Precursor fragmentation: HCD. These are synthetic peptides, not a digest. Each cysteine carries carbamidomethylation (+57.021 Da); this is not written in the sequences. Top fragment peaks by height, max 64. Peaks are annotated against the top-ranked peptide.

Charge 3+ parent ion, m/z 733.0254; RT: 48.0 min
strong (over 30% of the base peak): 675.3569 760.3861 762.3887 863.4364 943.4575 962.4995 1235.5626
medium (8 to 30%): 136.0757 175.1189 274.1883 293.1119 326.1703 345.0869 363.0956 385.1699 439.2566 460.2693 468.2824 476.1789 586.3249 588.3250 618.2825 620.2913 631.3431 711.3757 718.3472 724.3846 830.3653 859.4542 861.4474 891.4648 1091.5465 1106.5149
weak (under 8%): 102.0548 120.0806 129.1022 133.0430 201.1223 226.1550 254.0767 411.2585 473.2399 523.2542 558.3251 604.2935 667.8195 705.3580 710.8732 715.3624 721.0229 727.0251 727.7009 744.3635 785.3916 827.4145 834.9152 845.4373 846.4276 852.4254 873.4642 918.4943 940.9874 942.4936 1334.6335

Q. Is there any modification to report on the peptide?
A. Modifications to report: none.

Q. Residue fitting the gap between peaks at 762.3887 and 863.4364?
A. Observed 101.0477, residue mass 101.0477, matched to threonine (T).

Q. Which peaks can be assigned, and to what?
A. Imm-E at 102.05, Imm-C(cam) at 133.04, Imm-Y at 136.08, y1 at 175.12, internal VT at 201.12, internal PK at 226.16, y2 at 274.19, internal YE at 293.11, b3-H2O at 345.09, b3 at 363.10, y3 at 460.27, internal LPKE at 468.28, y8-NH3^2 at 473.24, b4 at 476.18, y4 at 588.33, b10^2 at 618.28, internal PKEIY at 631.34, b11^2 at 667.82, y5 at 675.36, b12^2 at 718.35, precursor-H2O^3 at 727.03, internal PKEIYE at 760.39, y6 at 762.39, b7 at 830.37, y7-H2O at 845.44, y14^2 at 861.45, y7 at 863.44, b8 at 943.46, y8 at 962.50, y9 at 1091.55, b9 at 1106.51, b10 at 1235.56, b11 at 1334.63

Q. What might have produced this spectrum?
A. {"DSCLPKEIYEVTSSQWVR": "99%"}